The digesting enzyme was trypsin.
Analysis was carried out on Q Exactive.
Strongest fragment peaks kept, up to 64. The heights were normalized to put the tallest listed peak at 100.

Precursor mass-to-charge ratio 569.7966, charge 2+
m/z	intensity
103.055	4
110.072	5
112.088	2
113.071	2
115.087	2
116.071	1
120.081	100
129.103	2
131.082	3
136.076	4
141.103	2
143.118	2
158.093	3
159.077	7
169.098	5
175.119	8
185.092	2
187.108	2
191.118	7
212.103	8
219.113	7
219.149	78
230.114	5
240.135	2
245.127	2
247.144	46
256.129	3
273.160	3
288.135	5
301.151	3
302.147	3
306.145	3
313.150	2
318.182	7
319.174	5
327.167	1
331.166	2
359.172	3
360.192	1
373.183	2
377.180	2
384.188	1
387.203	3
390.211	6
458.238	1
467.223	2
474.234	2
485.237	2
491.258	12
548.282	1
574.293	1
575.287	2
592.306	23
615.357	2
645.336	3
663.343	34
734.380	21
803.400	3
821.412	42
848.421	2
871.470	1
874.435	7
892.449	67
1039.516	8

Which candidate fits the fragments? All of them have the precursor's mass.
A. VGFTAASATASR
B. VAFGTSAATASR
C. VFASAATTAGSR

C fits best. Count of matched b and y ions: 5 for A, 5 for B and 12 for C.

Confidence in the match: 99%
Peak identities: 112.088: immonium R-NH3; 120.081: immonium F; 131.082: internal-AS-CO; 158.093: y1-NH3; 159.077: internal-AS; 175.119: y1; 191.118: internal-FA-CO; 212.103: internal-ASA-H2O; 219.113: internal-FA; 219.149: a2; 230.114: internal-ASA; 245.127: y2-NH3; 247.144: b2; 288.135: internal-FAS-H2O; 301.151: internal-ASAA; 302.147: y3-NH3; 306.145: internal-FAS; 318.182: b3; 319.174: y3; 373.183: y4-NH3; 377.180: internal-FASA; 387.203: b4-H2O; 390.211: y4; 458.238: b5-H2O; 474.234: y5-NH3; 491.258: y5; 574.293: y6-H2O; 592.306: y6; 645.336: y7-H2O; 663.343: y7; 734.380: y8; 803.400: y9-H2O; 821.412: y9; 874.435: y10-H2O; 892.449: y10; 1039.516: y11